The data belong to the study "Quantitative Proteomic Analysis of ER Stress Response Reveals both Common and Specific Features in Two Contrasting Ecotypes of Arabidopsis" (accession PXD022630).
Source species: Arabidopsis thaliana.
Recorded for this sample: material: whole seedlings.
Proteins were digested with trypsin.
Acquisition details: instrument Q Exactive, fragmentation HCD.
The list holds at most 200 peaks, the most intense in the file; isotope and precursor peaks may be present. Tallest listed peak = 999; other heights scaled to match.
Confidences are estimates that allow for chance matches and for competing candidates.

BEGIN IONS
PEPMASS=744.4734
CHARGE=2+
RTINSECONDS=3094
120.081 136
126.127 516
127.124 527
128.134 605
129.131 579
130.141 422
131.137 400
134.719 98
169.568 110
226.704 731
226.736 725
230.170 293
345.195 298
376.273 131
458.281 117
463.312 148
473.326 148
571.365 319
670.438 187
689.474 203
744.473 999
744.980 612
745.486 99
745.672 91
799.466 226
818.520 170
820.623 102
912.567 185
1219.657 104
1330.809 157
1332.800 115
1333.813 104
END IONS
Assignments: 744.473 is prec^2, 744.980 is prec^2 M+1, 128.134 is reporter, 129.131 is reporter, 127.124 is reporter, 126.127 is reporter, 130.141 is reporter, 131.137 is reporter, 571.365 is b3, 345.195 is b1, 230.170 is intact tag, 799.466 is b5, 689.474 is y4, 670.438 is b4, 912.567 is b6, 818.520 is y5, 463.312 is y2, 376.273 is y1, 458.281 is b2, 745.486 is prec^2 M+2
Peptide: [TMT6plex]-DILVELLSK[TMT6plex] - confident
Chemical formula: C63[13C]8H124N12[15N]2O19
Error: -3.6 ppm
Neutral mass: 1486.932 Da
Residues the ladder does not order: none